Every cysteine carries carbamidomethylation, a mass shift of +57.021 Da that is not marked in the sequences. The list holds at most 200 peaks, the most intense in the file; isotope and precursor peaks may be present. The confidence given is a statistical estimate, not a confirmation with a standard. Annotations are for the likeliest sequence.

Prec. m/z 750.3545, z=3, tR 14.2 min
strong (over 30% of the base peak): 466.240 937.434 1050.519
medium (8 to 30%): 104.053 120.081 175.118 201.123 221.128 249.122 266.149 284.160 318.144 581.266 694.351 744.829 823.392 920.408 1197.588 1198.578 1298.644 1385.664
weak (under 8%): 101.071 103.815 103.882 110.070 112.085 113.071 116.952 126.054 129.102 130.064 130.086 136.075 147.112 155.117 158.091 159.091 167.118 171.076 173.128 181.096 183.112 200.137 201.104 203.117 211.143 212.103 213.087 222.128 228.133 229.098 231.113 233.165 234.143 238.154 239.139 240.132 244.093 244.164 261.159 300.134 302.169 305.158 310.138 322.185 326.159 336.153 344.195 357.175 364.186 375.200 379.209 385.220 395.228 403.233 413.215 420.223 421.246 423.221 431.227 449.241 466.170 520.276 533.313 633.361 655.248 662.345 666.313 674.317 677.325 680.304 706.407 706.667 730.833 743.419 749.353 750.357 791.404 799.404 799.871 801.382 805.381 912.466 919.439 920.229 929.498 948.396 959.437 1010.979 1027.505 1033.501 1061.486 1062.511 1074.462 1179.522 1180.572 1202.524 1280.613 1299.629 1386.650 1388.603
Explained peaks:
* 104.053 = immonium M
* 750.357 = parent+++
* 159.091 = immonium W
* 1010.979 = y16++
* 799.871 = y12++
* 129.102 = y1-H2O
* 674.317 = y16+++
* 201.104 = a2
* 147.112 = y1
* 234.143 = y2
* 1074.462 = y8
* 420.223 = y3
* 959.437 = y7
* 533.313 = y4
* 1388.603 = y10
* 799.404 = y6
* 110.070 = immonium H
* 229.098 = b2
* 706.667 = y17+++
* 1202.524 = y9
* 662.345 = y5
* 130.086 = y1-NH3
* 101.071 = immonium Q
Assignment: MPPPDLPLWQDCHELWSK
Certainty: confident, 99%
Competing matches: none close
Modifications: only the fixed ones; Molecular formula: C103H149N25O28S2; Calculated mass: 2248.0445 Da; Error: -1.3 ppm; Measured neutral mass: 2248.042 Da; Residues the ladder does not order: P3-L6, P7-L8

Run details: Digestion enzyme: trypsin. Instrument used: Orbitrap Fusion Lumos.